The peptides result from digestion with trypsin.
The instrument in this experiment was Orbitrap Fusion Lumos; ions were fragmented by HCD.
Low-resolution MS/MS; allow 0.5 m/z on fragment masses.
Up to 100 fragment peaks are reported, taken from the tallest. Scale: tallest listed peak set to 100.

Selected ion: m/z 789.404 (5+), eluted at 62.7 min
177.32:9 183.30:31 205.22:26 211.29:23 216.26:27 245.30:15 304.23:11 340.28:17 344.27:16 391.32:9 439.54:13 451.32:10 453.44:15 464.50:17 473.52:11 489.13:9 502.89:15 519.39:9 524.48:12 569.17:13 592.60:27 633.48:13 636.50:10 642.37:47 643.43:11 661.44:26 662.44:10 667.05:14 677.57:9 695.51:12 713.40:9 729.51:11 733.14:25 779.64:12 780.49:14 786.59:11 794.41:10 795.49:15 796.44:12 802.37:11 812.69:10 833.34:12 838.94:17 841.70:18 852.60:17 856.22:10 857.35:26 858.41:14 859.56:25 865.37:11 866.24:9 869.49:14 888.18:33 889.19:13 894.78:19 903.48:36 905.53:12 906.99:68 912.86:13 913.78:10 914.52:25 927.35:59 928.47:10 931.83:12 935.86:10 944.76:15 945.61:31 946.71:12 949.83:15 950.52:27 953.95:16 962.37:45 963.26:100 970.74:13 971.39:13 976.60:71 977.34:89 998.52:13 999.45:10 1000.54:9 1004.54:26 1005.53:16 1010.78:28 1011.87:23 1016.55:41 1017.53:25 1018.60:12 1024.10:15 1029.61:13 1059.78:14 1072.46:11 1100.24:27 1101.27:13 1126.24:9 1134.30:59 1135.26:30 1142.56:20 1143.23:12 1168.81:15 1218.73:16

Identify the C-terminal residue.
M, methionine.

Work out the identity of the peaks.
ion	m/z
y_18^2+	962.37
y_18^3+	642.37
y_21^2+	1134.30
y_27^3+	976.60
b_2	205.22
b_3	304.23
b_4	391.32
b_5	519.39
b_9	945.61
b_9^2+	473.52
b_10	1016.55
b_19^2+	1010.78
y_7 or b_7	729.51
b_9 isotope	946.71
b_10 isotope	1017.53

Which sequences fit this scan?
FGVSKPLESAPIIAEHPFVPPSAPTRPEVYHVSANAM
How sure: 90%
Lower-ranked matches: none close

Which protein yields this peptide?
Titin (TTN, Q8WZ42), residues 29748 to 29784.